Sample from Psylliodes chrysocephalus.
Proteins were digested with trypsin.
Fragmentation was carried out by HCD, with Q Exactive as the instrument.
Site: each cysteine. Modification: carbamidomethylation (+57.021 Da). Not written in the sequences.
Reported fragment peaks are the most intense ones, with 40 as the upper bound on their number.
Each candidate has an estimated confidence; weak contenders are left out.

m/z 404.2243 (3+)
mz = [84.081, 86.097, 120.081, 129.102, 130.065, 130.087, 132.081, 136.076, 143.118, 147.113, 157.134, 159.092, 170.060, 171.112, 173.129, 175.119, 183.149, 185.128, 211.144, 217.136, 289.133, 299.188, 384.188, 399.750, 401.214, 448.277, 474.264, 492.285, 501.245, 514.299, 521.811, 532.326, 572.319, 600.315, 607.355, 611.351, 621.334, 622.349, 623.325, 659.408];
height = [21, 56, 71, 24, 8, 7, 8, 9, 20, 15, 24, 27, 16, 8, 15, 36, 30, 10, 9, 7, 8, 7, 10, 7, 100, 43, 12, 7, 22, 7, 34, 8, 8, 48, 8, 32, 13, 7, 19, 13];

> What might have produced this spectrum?
KWDAVPIPER (confidence 99%)

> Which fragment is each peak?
{"y3": 401.214, "L/I immonium": 86.097, "b5": 600.315, "y1": 175.119, "y5": 611.351, "internal PI-CO": 183.149, "W immonium": 159.092, "b4": 501.245, "K-NH3 immonium": 84.081, "internal AV-CO": 143.118, "y3-NH3": 384.188, "internal PI": 211.144, "a5": 572.319, "internal AV": 171.112, "y4": 514.299}

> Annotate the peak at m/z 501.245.
m/z 501.245 is b4: the first 4 residues (KWDA), charge 1+.

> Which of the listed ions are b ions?
b4 and b5.

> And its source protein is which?
Multifunctional fusion protein (PSYICH_LOCUS15693, A0A9P0GGQ2), residues 118 to 127.

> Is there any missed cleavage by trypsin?
It contains 1, located after K1.